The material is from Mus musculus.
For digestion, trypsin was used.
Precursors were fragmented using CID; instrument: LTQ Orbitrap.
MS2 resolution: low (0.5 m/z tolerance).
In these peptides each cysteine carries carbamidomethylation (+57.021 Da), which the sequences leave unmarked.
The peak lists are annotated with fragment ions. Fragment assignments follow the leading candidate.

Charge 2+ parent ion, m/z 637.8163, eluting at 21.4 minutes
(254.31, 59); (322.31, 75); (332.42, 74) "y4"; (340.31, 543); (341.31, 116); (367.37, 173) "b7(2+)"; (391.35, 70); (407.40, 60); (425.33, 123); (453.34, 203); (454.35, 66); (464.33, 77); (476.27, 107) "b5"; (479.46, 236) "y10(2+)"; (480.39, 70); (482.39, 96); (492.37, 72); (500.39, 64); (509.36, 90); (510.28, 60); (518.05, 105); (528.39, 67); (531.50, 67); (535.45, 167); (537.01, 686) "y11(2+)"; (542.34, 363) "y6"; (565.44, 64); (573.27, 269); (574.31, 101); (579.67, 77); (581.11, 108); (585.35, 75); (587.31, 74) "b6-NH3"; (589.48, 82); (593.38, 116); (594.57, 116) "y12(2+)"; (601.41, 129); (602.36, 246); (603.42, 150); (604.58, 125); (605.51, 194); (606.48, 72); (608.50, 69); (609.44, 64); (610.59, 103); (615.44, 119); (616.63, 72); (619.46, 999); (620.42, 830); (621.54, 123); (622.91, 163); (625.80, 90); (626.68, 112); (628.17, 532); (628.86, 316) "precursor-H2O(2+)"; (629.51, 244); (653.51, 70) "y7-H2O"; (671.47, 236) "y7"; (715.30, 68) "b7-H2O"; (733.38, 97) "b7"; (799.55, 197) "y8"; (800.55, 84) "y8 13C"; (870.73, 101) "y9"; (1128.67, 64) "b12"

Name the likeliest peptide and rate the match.
SDDSAKEPLAGGK, 0.99

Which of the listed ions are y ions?
y4, y6, y7, y8, y9, y10, y11 and y12.